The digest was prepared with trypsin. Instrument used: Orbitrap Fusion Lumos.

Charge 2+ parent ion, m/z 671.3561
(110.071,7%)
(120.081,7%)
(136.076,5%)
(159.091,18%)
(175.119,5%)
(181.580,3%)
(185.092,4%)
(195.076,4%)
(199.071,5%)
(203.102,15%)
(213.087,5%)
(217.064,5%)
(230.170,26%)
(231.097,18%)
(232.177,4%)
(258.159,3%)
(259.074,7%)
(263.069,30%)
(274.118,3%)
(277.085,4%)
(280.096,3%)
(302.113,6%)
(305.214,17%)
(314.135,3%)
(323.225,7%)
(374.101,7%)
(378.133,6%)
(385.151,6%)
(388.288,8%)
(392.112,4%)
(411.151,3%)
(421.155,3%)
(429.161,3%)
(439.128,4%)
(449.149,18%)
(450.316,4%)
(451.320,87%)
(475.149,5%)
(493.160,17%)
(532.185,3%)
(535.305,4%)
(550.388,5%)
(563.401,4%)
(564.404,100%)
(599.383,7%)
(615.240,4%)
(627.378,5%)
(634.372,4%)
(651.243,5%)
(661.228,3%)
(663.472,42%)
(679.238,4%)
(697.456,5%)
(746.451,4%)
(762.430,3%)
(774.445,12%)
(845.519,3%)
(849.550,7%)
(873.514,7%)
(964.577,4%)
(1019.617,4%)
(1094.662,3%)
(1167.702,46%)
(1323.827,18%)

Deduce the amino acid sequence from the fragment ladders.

The precursor appears at m/z 671.3561 with charge 2+; its neutral mass is 1340.698 Da.

y ladder, starting at 19.018 for water plus a proton, read from the C-terminus:
y1 451.320: +432.302 = K(+304.21)
y2 564.404: +113.084 = L/I
y3 663.472: +99.068 = V
y4 849.550: +186.078 = W
y5 964.577: +115.027 = D
Last y ion to MH+: 377.13 = a gap, left open

b series, N-terminal end first, starting from the mass of a proton (1.007):
b2 231.097: +230.090 = a mass that would fit E + T, or M + V
b3 378.133: +147.036 = M(+15.99)
b4 493.160: +115.027 = D
b5 679.238: +186.078 = W
Delta mass, final b ion to full peptide (MH+ minus water): 644.46 = a gap, left open

Partial sequence: <230.090>M[Oxidation]DWVLK[TMTpro]. Read L as L or I.

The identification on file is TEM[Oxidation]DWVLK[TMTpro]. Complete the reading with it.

TE accounts for the 230.090 gap (calc. 230.090).
Whole peptide: calculated 1340.697 Da, measured 1340.698.

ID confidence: secure, 99%
Ions assigned: y1+ (451.320) | y2+ (564.404) | y3+ (663.472) | y4+ (849.550) | y5+ (964.577) | b2+ (231.097) | b3+ (378.133) | b4+ (493.160) | b5+ (679.238) | b2-H2O+ (213.087) | b3-CH4SO+ (314.135) | b4-CH4SO+ (429.161) | b4-H2O+ (475.149) | b5-CH4SO+ (615.240) | b5-H2O+ (661.228) | a2+ (203.102) | a5+ (651.243) | int(EM[Oxidation]-H2O) (259.074) | int(M[Oxidation]D) (263.069) | int(DW-CO) (274.118) | int(EM[Oxidation]) (277.085) | int(DW) (302.113) | int(EM[Oxidation]D-H2O) (374.101) | int(EM[Oxidation]D) (392.112) | int(M[Oxidation]DW) (449.149) | immonium W (159.091) | whole tag (305.214)